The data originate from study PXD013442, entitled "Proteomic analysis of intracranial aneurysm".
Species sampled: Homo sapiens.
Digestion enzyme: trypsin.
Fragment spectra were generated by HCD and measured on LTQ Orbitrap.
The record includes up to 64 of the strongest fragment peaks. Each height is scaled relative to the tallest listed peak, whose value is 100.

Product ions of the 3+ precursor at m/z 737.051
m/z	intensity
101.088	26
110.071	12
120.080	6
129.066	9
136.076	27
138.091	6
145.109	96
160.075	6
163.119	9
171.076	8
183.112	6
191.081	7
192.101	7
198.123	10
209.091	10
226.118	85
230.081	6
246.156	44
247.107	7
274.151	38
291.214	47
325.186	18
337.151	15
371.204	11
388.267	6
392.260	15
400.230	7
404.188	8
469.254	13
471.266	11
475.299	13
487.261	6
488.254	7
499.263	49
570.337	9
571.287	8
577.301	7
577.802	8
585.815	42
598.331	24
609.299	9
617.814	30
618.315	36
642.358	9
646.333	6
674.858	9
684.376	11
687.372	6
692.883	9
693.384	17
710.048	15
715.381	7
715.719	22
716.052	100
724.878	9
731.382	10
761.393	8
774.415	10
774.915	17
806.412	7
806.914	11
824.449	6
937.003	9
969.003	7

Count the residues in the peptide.
Its length is 16 residues.

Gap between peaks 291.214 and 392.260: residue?
Difference 101.046, in line with threonine (T) (residue mass 101.048).

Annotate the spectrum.
136.08 [Imm-Y], 145.11 [cleaved tag], 246.16 [a1], 274.15 [b1], 291.21 [y1], 325.19 [internal-PQV], 371.20 [b2], 392.26 [y2], 471.27 [a3], 475.30 [y3-CH4SO], 499.26 [b3], 570.34 [a4], 585.82 [y9-CH4SO^2], 598.33 [b4], 609.30 [y9-NH3^2], 617.81 [y9^2], 618.32 [y9^2+i], 692.88 [y11-CH4SO^2], 715.72 [precursor-CH4SO^3], 724.88 [y11^2], 761.39 [b5], 774.42 [y12-CH4SO^2], 774.92 [y12-CH4SO^2+i], 806.41 [y12^2], 806.91 [y12^2+i]

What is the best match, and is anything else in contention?
[+144.1021]-EPQVYTLPPSREEM[+15.9949]TK[+144.1021]
Est. probability: 0.99

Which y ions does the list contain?
y1, y2, y9, y11 and y12.

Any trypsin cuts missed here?
Number missed: 1, directly after R11.